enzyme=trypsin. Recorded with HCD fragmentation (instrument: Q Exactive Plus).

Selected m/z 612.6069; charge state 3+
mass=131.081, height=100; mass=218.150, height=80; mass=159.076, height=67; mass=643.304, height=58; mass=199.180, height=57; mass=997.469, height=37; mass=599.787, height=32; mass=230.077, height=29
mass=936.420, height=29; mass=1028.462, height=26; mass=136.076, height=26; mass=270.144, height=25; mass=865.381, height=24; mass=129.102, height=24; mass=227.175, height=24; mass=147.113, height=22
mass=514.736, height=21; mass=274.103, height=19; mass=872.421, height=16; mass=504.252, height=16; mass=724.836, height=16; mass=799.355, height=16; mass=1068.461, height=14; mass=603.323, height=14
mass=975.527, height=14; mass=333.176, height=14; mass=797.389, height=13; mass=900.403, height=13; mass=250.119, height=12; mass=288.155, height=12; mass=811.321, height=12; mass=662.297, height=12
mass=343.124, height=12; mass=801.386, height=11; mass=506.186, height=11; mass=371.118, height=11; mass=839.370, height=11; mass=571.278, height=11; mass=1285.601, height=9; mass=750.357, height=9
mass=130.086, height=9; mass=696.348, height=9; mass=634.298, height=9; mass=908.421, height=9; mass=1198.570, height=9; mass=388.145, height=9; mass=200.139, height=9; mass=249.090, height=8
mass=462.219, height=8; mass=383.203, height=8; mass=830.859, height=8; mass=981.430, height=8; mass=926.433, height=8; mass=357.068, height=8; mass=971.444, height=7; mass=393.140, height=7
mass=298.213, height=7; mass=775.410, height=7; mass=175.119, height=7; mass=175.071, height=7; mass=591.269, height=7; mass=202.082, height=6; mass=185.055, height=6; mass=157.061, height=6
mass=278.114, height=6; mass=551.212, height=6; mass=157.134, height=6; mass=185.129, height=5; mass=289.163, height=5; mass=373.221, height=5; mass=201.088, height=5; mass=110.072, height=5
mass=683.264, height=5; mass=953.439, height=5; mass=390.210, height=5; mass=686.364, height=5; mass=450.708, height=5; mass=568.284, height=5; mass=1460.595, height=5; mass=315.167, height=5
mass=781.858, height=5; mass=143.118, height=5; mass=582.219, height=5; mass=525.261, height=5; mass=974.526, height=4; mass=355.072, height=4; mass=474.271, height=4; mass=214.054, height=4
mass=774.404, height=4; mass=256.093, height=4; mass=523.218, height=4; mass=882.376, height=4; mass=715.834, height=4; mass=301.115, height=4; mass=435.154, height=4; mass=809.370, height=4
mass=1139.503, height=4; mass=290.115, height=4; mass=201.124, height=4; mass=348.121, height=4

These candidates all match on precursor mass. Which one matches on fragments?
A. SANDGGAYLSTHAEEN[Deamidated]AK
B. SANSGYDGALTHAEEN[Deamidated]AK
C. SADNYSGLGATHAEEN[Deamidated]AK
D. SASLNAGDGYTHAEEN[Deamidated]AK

Choose C, SADNYSGLGATHAEEN[Deamidated]AK. Counting the matched b and y ions gives 14 for A, 13 for B, 23 for C and 12 for D.

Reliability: confident
Peak assignments: 110.072 (immonium H) | 129.102 (y1-H2O) | 130.086 (y1-NH3) | 131.081 (a2) | 136.076 (immonium Y) | 147.113 (y1) | 159.076 (b2) | 200.139 (y2-H2O) | 201.088 (internal AE) | 201.124 (y2-NH3) | 202.082 (internal DN-CO) | 218.150 (y2) | 230.077 (internal DN) | 250.119 (internal NY-CO) | 256.093 (b3-H2O) | 274.103 (b3) | 278.114 (internal NY) | 301.115 (internal ADN) | 315.167 (y3-H2O) | 333.176 (y3) | 371.118 (b4-NH3) | 388.145 (b4) | 393.140 (internal DNY) | 450.708 (y8^2) | 462.219 (y4) | 514.736 (y10^2) | 523.218 (a5) | 551.212 (b5) | 571.278 (y11^2) | 599.787 (y12^2) | 634.298 (y13-H2O^2) | 643.304 (y13^2) | 662.297 (y6) | 715.834 (y14-H2O^2) | 724.836 (y14^2) | 781.858 (y15^2) | 799.355 (y7) | 830.859 (y16-NH3^2) | 839.370 (y16^2) | 900.403 (y8) | 953.439 (y9-H2O) | 971.444 (y9) | 1028.462 (y10) | 1198.570 (y12) | 1285.601 (y13)